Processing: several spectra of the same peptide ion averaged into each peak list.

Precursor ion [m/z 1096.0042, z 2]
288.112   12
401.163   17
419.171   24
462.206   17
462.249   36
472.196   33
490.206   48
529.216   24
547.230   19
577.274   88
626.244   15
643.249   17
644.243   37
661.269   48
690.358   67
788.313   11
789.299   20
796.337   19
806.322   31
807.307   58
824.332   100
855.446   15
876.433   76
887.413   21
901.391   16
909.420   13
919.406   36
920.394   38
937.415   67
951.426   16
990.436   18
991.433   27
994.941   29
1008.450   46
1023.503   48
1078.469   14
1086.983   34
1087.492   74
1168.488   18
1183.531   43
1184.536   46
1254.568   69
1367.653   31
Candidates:
1. TTSEAGNYLAC[+57.0215]FWIDSVEK | very high, 99%
Modifications: carbamidomethylation on C11 | Molecular formula: C97H143N23O33S | Bond coverage: 14 of 18
Identified fragments: 288.112 = SEA internal; 401.163 = b4-18; 419.171 = b4; 462.206 = a5; 462.249 = y4; 472.196 = b5-18; 490.206 = b5; 529.216 = b6-18; 547.230 = b6; 577.274 = y5; 644.243 = b7-17; 661.269 = b7; 690.358 = y6; 796.337 = a8; 806.322 = b8-18; 807.307 = b8-17; 824.332 = b8; 876.433 = y7; 909.420 = a9; 919.406 = b9-18; 920.394 = b9-17; 937.415 = b9; 951.426 = y16^2+; 990.436 = b10-18; 991.433 = b10-17; 994.941 = y17^2+; 1008.450 = b10; 1023.503 = y8; 1086.983 = prec-18^2+; 1087.492 = prec-18^2+ M+1; 1168.488 = b11; 1183.531 = y9; 1184.536 = y9 M+1; 1254.568 = y10; 1367.653 = y11

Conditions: Species: Zea mays. Dissociation method: CID.